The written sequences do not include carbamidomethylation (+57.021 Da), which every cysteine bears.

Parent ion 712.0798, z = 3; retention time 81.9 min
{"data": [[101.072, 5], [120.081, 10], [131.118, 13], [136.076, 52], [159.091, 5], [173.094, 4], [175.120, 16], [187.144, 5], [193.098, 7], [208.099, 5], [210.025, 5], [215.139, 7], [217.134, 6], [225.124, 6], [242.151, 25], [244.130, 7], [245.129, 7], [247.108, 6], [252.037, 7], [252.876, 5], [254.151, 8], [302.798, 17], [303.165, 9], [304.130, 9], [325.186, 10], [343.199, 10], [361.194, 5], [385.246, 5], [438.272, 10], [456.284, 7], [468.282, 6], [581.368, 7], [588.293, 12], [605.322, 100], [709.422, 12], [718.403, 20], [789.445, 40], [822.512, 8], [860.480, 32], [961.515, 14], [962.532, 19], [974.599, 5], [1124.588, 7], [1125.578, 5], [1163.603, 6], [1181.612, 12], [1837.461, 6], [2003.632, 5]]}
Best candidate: LQTLLGTLLGYTAAIPFWR (99%)
Modifications: none
Elemental formula: C103H160N24O25
Calculated mass: 2133.1986 Da
Precursor mass error: +8.9 ppm
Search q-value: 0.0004
Stretches of unproven order: L1-Q2, L5-L9, Y11-T12, P16-F17
Peak assignments: 605.32: y4, 136.08: Imm-Y, 789.45: y6, 860.48: y7, 242.15: b2, 718.40: y5, 175.12: y1, 1181.61: y10, 588.29: y4-NH3, 709.42: b7-H2O, 120.08: Imm-F, 343.20: b3, 438.27: b4-H2O, 325.19: b3-H2O, 303.17: y4 2+, 822.51: b8-H2O, 215.14: TL internal, 244.13: TAA internal, 1124.59: y9, 245.13: PF internal, 456.28: b4, 1163.60: y10-H2O, 225.12: b2-NH3, 217.13: PF-CO internal, 187.14: TL-CO internal, 101.07: Imm-Q, 385.25: TLLG internal, 159.09: Imm-W, 361.19: y2, 173.09: TA internal

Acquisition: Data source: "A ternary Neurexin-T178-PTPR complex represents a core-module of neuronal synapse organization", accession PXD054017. The study covers Mus musculus and Rattus norvegicus. Digestion of the proteins employed trypsin. The technique used to fragment the peptides was HCD.